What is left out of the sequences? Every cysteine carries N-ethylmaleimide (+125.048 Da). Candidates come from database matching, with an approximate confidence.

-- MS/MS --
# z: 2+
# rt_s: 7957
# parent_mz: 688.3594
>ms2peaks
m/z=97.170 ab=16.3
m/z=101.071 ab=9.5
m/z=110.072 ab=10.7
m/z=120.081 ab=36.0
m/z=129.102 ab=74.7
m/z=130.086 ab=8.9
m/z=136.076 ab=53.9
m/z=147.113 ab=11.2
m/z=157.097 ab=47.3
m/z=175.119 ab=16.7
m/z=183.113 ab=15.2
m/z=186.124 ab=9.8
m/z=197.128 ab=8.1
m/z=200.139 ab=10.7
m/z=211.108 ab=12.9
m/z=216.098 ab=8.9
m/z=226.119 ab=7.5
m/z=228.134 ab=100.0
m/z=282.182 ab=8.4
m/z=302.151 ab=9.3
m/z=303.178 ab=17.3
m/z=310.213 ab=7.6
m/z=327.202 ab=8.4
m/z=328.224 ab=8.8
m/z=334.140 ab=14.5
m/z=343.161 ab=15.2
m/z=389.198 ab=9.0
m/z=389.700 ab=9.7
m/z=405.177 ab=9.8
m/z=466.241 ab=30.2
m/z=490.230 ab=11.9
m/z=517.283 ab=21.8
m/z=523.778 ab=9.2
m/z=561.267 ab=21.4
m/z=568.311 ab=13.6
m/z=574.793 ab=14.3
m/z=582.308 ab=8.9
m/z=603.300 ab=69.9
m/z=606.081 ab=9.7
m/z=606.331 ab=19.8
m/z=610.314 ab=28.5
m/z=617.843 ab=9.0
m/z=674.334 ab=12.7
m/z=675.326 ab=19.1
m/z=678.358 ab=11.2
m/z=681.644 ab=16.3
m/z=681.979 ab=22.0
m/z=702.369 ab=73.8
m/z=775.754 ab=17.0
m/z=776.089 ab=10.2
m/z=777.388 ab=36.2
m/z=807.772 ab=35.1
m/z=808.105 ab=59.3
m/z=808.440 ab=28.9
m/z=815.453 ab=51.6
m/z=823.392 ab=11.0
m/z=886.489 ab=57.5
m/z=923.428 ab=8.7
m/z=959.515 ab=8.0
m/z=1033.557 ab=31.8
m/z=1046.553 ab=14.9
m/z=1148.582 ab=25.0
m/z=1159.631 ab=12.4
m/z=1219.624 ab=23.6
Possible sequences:
#1 GVADFAIVHYAGR: near certain, 99%
PTMs: none; Chemical formula: C63H94N18O17; Theoretical neutral mass: 1374.7044 Da; Error: -0.1 ppm; Share of listed intensity explained: 61%; Bond coverage: 10 of 12; Residues whose order the peaks leave open: G1-V2, A11-G12
Assigned peaks:
  110.07 immonium H
  120.08 immonium F
  129.10 a2
  136.08 immonium Y
  157.10 b2
  175.12 y1
  200.14 a3
  228.13 b3
  303.18 y3
  334.14 internal ADF
  343.16 b4
  405.18 internal ADFA
  466.24 y4
  490.23 b5
  517.28 y9 2+
  561.27 b6
  574.79 y10 2+
  603.30 y5
  610.31 y11 2+
  702.37 y6
  815.45 y7
  886.49 y8
  1033.56 y9
  1148.58 y10
  1219.62 y11
Likely co-fragmented peptide: INVPPQQVQKDEIVISGEKDAVAAAK [z=4] - y1 147.11, b3 327.20, y10 959.52, y11 1046.55, y12 1159.63

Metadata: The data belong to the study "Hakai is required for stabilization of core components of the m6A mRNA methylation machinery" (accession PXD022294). Sample from Drosophila melanogaster. Recorded for this sample: strain: S2R+; material: cells; genotype: control knockdown (lacZ dsRNA). enzyme=trypsin. Mass spectrometer: Q Exactive Plus. Fragmentation method: HCD.